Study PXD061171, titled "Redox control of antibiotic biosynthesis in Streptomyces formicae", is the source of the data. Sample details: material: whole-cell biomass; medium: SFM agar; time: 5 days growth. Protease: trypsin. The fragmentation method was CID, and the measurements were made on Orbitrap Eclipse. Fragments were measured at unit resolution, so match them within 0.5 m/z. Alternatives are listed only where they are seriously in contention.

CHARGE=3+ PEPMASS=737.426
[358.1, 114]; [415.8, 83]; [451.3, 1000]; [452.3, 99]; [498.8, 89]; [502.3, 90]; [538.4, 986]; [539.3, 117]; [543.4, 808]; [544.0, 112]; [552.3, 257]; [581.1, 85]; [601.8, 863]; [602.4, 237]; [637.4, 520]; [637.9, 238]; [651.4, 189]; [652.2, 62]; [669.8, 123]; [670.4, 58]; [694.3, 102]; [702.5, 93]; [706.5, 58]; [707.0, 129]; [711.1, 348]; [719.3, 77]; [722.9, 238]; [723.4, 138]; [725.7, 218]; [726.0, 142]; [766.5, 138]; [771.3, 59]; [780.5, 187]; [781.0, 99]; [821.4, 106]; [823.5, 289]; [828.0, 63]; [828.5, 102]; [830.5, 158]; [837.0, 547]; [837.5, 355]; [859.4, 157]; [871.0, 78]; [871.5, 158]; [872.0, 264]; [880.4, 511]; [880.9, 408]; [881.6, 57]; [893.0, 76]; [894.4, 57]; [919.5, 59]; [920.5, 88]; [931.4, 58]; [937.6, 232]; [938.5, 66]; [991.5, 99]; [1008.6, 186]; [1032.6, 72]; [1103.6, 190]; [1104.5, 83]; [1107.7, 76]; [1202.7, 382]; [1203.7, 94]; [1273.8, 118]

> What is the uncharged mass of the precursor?
The neutral mass is 2209.256 Da, from (m/z − 1.00728) × 3.

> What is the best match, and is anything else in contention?
1. (+304.21)-NIAQVTTAVANGDLSK(+304.21) (confidence 0.99)

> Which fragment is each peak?
451.3,y1
538.4,y2
651.4,y3
766.5,y4
823.5,y5
937.6,y6
1008.6,y7
1107.7,y8
830.5,b5
931.4,b6
1032.6,b7
1103.6,b8
552.3,b8²⁺
1202.7,b9
601.8,b9²⁺
1273.8,b10
637.4,b10²⁺
694.3,b11²⁺
722.9,b12²⁺
780.5,b13²⁺
837.0,b14²⁺
880.4,b15²⁺
919.5,y6-H2O
920.5,y6-NH3
991.5,y7-NH3
543.4,b8-H2O²⁺
771.3,b13-H2O²⁺
828.0,b14-H2O²⁺
871.5,b15-H2O²⁺
452.3,y1 M+1
539.3,y2 M+1
652.2,y3 M+1
938.5,y6 M+1
1104.5,b8 M+1
1203.7,b9 M+1

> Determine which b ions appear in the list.
b5, b6, b7, b8, b9, b10, b11, b12, b13, b14 and b15.

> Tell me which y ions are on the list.
y1, y2, y3, y4, y5, y6, y7 and y8.

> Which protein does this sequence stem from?
Circadian input-output histidine kinase CikA (KY5_2675, A0A291Q895), residues 523 to 538.